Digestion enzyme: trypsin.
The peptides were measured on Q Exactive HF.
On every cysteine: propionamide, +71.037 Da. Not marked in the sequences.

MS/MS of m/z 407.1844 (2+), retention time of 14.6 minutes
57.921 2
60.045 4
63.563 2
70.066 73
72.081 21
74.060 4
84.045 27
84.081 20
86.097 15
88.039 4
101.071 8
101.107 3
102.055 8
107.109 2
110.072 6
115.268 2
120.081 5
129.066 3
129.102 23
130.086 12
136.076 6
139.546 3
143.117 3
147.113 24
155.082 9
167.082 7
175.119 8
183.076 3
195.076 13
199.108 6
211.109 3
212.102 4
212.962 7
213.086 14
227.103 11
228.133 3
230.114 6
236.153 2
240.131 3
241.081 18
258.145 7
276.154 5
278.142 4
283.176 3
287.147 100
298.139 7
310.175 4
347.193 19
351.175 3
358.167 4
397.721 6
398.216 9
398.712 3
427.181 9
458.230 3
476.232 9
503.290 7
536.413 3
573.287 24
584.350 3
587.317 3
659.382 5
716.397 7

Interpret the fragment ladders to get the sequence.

With a charge of 2+, the precursor at m/z 407.1844 amounts to 812.354 Da as a neutral molecule.

In the y series, reading runs from the C-terminus and begins at water plus a proton (19.018):
y1 147.113: +128.095 = K
y2 276.154: +129.041 = E
y3 347.193: +71.039 = A
y4 476.232: +129.039 = E
y5 573.287: +97.055 = P
The whole peptide (MH+) lies 240.07 above the last y ion, matching a gap (residues unknown)

So far the sequence reads <gap 240.07>PEAEK, with masses in place of the unread parts.

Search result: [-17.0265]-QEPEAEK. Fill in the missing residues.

The gap of 240.07 is [-17.0265]-QE, calculated 240.075.
Peptide mass: 812.355 Da (calculated).

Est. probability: 98%
Ion assignments:
* 147.11 = y1
* 276.15 = y2
* 347.19 = y3
* 476.23 = y4
* 573.29 = y5
* 287.15 = y5 2+
* 241.08 = b2
* 129.10 = y1-H2O
* 130.09 = y1-NH3
* 258.15 = y2-H2O
* 278.14 = y5-H2O 2+
* 84.05 = a1
* 213.09 = a2
* 199.11 = EP-CO internal
* 227.10 = EP internal
* 298.14 = PEA internal
* 427.18 = EPEA internal
* 70.07 = imm(P)
* 84.08 = imm(K-NH3)
* 101.07 = imm(Q)
* 101.11 = imm(K)
* 102.06 = imm(E)